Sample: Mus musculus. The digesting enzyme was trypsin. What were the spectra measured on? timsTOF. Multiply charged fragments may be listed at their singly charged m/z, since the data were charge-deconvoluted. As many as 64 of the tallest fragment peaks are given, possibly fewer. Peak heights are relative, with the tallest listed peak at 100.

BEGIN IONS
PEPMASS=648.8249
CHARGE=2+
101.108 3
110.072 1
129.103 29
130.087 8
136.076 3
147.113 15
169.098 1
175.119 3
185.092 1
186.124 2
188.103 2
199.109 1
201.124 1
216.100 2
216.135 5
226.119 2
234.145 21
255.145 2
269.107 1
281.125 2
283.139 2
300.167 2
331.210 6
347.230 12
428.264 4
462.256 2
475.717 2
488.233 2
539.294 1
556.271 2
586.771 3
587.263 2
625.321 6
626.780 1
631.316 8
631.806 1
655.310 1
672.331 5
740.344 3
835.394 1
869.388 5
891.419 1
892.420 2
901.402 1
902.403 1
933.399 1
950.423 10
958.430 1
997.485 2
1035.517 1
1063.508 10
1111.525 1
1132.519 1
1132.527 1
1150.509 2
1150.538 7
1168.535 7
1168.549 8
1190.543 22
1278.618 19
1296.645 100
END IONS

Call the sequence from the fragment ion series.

The precursor at m/z 648.8249 with charge 2+ has a neutral mass of 1295.635 Da.

y series, reading in from the C-terminus, initial value water plus a proton (19.018):
y1 147.113: +128.095 = K
y2 234.145: +87.032 = S
y3 347.230: +113.085 = L/I
y4 462.256: +115.026 = D
y5 625.321: +163.065 = Y
y6 740.344: +115.023 = D
y7 869.388: +129.044 = E
y8 997.485: +128.097 = K
y9 1111.525: +114.040 = N
y10 1168.549: +57.024 = G
End of the y ladder to MH+: 128.09 = K

The b ions, taken from the N-terminus, build up from a proton (1.007):
b2 186.124: +185.117 = a gap that may be G + K (this step gives no order)
b3 300.167: +114.043 = N
b4 428.264: +128.097 = K
b6 672.331: +244.067 = a gap that may be D + E (this step gives no order)
b7 835.394: +163.063 = Y
b8 950.423: +115.029 = D
b9 1063.508: +113.085 = L/I
b10 1150.538: +87.030 = S
MH+ minus water minus the last b ion: 128.09 = K

The matching peptide is KGNKEDYDLSK; 1295.636 Da is its calculated mass. These steps cannot tell L from I.

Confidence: 0.99
Explained peaks: 147.113 y1 | 234.145 y2 | 347.230 y3 | 462.256 y4 | 625.321 y5 | 740.344 y6 | 869.388 y7 | 997.485 y8 | 1111.525 y9 | 556.271 y9^2 | 1168.549 y10 | 186.124 b2 | 300.167 b3 | 428.264 b4 | 672.331 b6 | 835.394 b7 | 950.423 b8 | 475.717 b8^2 | 1063.508 b9 | 1150.538 b10 | 129.103 y1-H2O | 130.087 y1-NH3 | 216.135 y2-H2O | 169.098 b2-NH3 | 283.139 b3-NH3 | 539.294 b5-H2O | 655.310 b6-NH3 | 933.399 b8-NH3 | 1132.527 b10-H2O | 101.108 a1 | 1035.517 a9 | 1296.645 precursor | 136.076 imm(Y)